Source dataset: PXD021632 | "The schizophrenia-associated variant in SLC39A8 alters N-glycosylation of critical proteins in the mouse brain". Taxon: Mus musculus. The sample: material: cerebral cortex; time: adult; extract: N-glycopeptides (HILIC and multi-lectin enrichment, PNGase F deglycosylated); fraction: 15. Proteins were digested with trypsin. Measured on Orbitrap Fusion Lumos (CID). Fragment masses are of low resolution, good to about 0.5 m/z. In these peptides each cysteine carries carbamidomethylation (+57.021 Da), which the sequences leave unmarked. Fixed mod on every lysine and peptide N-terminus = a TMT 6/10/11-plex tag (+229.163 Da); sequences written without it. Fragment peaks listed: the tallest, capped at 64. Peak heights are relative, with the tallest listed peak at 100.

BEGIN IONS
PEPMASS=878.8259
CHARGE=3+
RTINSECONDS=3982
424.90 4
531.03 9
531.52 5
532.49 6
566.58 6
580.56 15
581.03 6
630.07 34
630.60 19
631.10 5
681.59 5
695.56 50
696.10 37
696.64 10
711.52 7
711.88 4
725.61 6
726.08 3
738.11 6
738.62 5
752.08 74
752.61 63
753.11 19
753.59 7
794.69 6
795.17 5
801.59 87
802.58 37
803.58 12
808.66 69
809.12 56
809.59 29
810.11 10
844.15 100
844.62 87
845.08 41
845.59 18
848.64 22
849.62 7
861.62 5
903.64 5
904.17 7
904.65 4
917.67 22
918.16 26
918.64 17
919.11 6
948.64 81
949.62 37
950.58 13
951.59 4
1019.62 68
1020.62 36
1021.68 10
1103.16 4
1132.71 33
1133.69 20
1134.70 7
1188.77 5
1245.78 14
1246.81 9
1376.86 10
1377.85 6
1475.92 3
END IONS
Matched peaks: b6 2+ at 424.90, b8 2+ at 531.03, y4 at 532.49, b9 2+ or b4-H2O at 580.56, b10 2+ at 630.07, b11 2+ at 695.56, b5 at 711.52, y13 2+ at 738.62, b12 2+ at 752.08, y7 at 801.59, y7 iso1 at 802.58, b13 2+ at 808.66, b14 2+ at 844.15, b6 at 848.64, b6 iso1 at 849.62, b15 2+ or a7 at 917.67, y8 at 948.64, y8 iso1 at 949.62, y9 at 1019.62, y9 iso1 at 1020.62, y10 at 1132.71, y10 iso1 at 1133.69, y11 at 1245.78, y11 iso1 at 1246.81, y12 at 1376.86, y12 iso1 at 1377.85, y13 at 1475.92
Candidate peptides:
1) LASPIHPDVVMLIAFPGDILMR | 99%
Elemental formula: C119[13C]4H201N28[15N]O30S2; Calculated monoisotopic mass: 2633.4640 Da; Cleavages seen: 11 of 21; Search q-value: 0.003; Taxon: Mus musculus